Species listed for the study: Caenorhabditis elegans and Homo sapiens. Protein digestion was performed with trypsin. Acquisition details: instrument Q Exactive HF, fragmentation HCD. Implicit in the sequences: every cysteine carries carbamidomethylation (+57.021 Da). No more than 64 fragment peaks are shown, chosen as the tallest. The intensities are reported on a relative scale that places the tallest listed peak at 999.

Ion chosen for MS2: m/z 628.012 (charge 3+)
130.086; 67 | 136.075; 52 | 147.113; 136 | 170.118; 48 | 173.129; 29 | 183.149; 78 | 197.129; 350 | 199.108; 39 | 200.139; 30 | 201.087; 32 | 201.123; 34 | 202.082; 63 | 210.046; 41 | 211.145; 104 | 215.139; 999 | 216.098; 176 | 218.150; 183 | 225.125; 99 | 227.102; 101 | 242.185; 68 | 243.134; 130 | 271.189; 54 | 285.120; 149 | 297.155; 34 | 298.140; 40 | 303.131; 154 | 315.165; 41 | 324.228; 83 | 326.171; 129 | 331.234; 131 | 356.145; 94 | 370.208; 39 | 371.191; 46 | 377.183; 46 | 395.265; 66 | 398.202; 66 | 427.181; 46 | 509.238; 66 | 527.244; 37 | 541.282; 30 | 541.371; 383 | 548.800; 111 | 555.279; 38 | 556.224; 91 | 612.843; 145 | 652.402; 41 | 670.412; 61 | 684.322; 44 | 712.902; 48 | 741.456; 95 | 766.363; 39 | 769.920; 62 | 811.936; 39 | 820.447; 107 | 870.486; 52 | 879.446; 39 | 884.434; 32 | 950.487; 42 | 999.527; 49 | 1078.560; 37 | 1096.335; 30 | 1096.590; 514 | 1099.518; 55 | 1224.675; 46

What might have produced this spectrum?
EITNSLKPEEAEPLLAK
Estimated probability: 99%

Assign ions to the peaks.
y1-17 130.086
y1 147.113
PL-28 internal 183.149
PE-28 internal 199.108
y2-18 200.139
EA internal 201.087
y2-17 201.123
NS internal 202.082
PL internal 211.145
a2 215.139
TN internal 216.098
y2 218.150
b2-18 225.125
PE internal 227.102
LK internal 242.185
b2 243.134
y5^2 271.189
TNS-18 internal 285.120
NSL-18 internal 297.155
AEP internal 298.140
TNS internal 303.131
NSL internal 315.165
PLL internal 324.228
b3-18 326.171
y3 331.234
PEE internal 356.145
PLLA internal 395.265
PEEA internal 427.181
b5-18 527.244
y5 541.371
y10^2 548.800
PEEAE internal 556.224
y11^2 612.843
y6-18 652.402
y6 670.412
y13^2 712.902
y7 741.456
y14^2 769.920
y15-17^2 811.936
y15^2 820.447
y8 870.486
y9 999.527
y10 1096.590
y11 1224.675

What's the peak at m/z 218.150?
The ion y2 gives the peak at m/z 218.150; it corresponds to the last 2 residues (AK), charge 1+.